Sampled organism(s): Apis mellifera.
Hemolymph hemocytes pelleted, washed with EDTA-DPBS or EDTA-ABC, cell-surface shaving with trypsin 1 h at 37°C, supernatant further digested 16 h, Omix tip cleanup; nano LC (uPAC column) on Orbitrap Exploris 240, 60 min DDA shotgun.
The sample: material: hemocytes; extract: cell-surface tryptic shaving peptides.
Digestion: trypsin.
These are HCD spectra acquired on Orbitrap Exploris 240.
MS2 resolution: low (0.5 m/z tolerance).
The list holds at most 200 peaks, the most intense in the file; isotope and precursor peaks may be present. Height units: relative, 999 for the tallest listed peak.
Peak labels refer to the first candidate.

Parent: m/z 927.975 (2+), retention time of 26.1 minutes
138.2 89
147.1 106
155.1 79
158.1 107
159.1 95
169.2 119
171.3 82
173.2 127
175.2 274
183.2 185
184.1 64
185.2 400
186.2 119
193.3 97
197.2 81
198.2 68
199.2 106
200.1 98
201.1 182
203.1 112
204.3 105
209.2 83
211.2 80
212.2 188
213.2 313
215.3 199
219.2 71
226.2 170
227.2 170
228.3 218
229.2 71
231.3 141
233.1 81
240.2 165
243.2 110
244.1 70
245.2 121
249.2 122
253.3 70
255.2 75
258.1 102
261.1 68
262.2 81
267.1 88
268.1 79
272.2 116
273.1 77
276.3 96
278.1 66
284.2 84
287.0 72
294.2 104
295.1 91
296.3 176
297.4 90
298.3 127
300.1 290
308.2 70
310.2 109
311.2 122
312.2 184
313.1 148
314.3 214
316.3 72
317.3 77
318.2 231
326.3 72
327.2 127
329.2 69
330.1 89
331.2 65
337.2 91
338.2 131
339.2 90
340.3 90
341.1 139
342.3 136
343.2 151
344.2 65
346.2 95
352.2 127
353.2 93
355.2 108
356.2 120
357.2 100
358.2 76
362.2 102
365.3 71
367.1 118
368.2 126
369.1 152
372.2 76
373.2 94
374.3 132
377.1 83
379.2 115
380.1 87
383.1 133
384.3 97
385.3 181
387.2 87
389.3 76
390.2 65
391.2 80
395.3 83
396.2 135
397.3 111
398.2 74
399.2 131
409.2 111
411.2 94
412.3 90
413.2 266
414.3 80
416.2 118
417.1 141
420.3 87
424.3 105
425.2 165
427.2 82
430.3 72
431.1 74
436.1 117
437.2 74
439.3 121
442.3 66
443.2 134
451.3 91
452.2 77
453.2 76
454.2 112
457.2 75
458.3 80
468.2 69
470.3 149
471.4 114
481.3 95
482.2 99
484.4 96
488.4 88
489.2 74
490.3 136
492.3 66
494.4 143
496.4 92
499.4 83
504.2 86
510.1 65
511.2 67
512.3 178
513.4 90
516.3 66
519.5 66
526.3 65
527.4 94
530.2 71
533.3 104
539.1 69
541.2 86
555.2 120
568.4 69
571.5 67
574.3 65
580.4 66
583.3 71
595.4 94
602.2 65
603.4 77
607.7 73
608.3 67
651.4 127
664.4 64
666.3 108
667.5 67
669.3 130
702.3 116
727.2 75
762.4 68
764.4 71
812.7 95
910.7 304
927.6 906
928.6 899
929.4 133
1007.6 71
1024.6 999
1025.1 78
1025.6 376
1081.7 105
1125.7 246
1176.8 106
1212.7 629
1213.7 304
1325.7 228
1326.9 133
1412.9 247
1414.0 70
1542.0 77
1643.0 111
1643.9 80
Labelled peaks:
ion	m/z
y1-NH3	158.1
y1	175.2
a2	185.2
b2	213.2
b3-H2O	296.3
b3	314.3
y2	338.2
b4	443.2
y3	451.3
b5-H2O	512.3
b5	530.2
y5	666.3
b9-H2O	910.7
y9-NH3	1007.6
y9	1024.6
y10	1125.7
y11	1212.7
y11 13C	1213.7
y12	1325.7
y12 13C	1326.9
y13	1412.9
y13 13C	1414.0
y15	1643.0
y15 13C	1643.9
Candidate peptides:
* IVTESLSTPSSSTNIYR	near certain
Theoretical neutral mass: 1853.9371 Da; Protein: UBX domain-containing protein 1 (552336, A0A7M7RBP7); Residues: 221-237